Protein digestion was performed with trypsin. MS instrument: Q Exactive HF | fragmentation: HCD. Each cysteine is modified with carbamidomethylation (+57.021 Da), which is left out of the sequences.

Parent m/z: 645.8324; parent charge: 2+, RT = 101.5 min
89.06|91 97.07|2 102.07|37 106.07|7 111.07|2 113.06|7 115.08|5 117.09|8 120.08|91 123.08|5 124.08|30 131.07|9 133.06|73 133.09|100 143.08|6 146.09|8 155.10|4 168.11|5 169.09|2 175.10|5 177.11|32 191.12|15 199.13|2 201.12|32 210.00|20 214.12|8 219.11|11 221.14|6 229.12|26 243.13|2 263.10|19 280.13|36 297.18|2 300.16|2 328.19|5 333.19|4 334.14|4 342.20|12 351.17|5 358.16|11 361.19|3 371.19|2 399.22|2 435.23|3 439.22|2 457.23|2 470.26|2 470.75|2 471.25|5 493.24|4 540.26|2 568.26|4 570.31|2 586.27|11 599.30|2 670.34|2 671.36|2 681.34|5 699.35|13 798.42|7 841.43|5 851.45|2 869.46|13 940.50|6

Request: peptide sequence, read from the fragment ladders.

With a charge of 2+, the precursor at m/z 645.8324 amounts to 1289.650 Da as a neutral molecule.

The y series goes from the C-terminus, and its starting value is water plus a proton (19.018):
y1 133.06: +114.04 = N
y2 280.13: +147.07 = F
y3 351.17: +71.04 = A
y5 493.24: +142.07 = maybe A + A
Step from the final y ion to the whole peptide (MH+): 797.42 = a gap, left open

b series from the N-terminal end, starting value H+ (1.007):
b2 229.12: +228.11 = a mass that would fit D + L/I, or E + V, or M + P
b3 342.20: +113.08 = L/I
b4 471.25: +129.05 = E
b5 586.27: +115.02 = D
b6 699.35: +113.08 = L/I
b7 798.42: +99.07 = V
b8 869.46: +71.04 = A
b9 940.50: +71.04 = A
End of the b ladder to MH+ - H2O: 332.15 = a gap, left open

These steps get as far as [228.11 Da]LEDLVAAAFN, leaving the gaps open. I and L are not distinguished.

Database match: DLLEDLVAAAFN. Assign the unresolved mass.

228.11: DL, 228.111 by calculation
Total: 1289.650 Da calculated, 1289.650 Da from the precursor.

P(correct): 0.99
Assignments: y1 = 133.06; y2 = 280.13; y3 = 351.17; y5 = 493.24; b2 = 229.12; b3 = 342.20; b4 = 471.25; b5 = 586.27; b6 = 699.35; b7 = 798.42; b8 = 869.46; b9 = 940.50; y2-NH3 = 263.10; y3-NH3 = 334.14; b5-H2O = 568.26; b6-H2O = 681.34; b8-H2O = 851.45; a2 = 201.12; a6 = 671.36; AA internal = 143.08; AF-CO internal = 191.12; AAA internal = 214.12; AF internal = 219.11; LE internal = 243.13; DLV internal = 328.19; LED internal = 358.16; AAAF internal = 361.19; DLVA internal = 399.22; EDLV internal = 457.23; Imm-F = 120.08